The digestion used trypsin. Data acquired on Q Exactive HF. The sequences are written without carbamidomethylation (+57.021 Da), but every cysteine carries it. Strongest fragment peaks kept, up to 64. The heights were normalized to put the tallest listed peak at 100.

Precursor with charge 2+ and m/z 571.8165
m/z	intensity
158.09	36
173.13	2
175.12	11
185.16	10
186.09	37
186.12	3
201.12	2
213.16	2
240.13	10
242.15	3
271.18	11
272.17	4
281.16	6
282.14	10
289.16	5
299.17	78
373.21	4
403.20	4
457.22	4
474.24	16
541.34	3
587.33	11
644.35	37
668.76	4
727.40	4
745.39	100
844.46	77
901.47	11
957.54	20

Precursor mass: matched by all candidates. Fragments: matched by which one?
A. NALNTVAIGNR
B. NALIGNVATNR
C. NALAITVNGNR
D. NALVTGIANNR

Choose D, NALVTGIANNR. Ion matches (b and y): 6 for A, 6 for B, 6 for C and 11 for D.

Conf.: almost certain
What each peak is:
m/z 745.39: y7
m/z 299.17: b3
m/z 844.46: y8
m/z 186.09: b2
m/z 644.35: y6
m/z 158.09: a2
m/z 957.54: y9
m/z 474.24: y4
m/z 271.18: a3
m/z 175.12: y1
m/z 587.33: y5
m/z 282.14: b3-NH3
m/z 185.16: internal LV-CO
m/z 281.16: b3-H2O
m/z 289.16: y2
m/z 457.22: y4-NH3
m/z 403.20: y3
m/z 242.15: internal GIA
m/z 213.16: internal LV
m/z 201.12: internal VT
m/z 173.13: internal VT-CO